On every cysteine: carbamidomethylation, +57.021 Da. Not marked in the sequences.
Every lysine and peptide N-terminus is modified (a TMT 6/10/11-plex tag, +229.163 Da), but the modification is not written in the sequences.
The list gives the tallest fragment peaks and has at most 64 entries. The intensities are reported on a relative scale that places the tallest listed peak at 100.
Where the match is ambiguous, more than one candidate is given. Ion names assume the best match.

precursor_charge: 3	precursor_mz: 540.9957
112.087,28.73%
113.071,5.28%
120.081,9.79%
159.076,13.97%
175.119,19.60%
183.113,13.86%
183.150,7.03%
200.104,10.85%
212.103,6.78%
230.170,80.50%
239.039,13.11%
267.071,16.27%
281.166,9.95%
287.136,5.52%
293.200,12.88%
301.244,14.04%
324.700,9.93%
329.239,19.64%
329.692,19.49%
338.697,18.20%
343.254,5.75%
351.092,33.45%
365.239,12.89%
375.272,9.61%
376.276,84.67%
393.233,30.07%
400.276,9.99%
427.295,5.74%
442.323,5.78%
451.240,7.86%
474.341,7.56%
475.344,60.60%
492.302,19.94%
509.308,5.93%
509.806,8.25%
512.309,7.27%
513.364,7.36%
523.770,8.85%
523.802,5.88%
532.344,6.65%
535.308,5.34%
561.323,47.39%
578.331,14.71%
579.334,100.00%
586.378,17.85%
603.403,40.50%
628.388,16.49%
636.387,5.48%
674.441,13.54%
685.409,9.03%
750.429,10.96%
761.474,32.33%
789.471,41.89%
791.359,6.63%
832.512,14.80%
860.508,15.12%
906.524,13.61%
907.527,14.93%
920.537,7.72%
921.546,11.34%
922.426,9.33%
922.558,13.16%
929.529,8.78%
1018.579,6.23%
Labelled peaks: 376.28 [y1 +K]; 475.34 [y2 +V]; 603.40 [y3 +Q]; 674.44 [y4 +A]; 761.47 [y5 +S]; 832.51 [y6 +A]; 393.23 [b1 +Y]; 492.30 [b2 +V]; 579.33 [b3 +S]; 789.47 [b5 +PI]; 860.51 [b6 +A]; 1018.58 [b8 +SA]; 586.38 [y3-17]; 561.32 [b3-18]; 929.53 [b7-18]; 365.24 [a1]; 159.08 [int. AS]; 200.10 [int. AQ]; 287.14 [int. SAQ]; 230.17 [intact tag]
Top candidate: YVSPIASAQVK
Confidence: 99%
Other possibilities: none
Molecular formula: C69[13C]8H127N15[15N]2O20; Precursor error: +0.0 ppm; Intensity explained: 57%; Cleavages seen: 9 of 10; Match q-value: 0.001; From protein: 3-phosphoshikimate 1-carboxyvinyltransferase (aroA, Q31RQ5); Species: Synechococcus elongatus; Order not shown by the fragments: P4-I5

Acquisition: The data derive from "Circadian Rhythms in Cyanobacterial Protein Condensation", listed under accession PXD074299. The sample was taken from Synechococcus elongatus PCC 7942 = FACHB-805. Experimental condition: strain: PCC 7942; time: dusk; extract: soluble supernatant fraction. Protein digestion was performed with trypsin. Tandem mass spectra were obtained on Orbitrap Fusion Lumos by means of HCD fragmentation.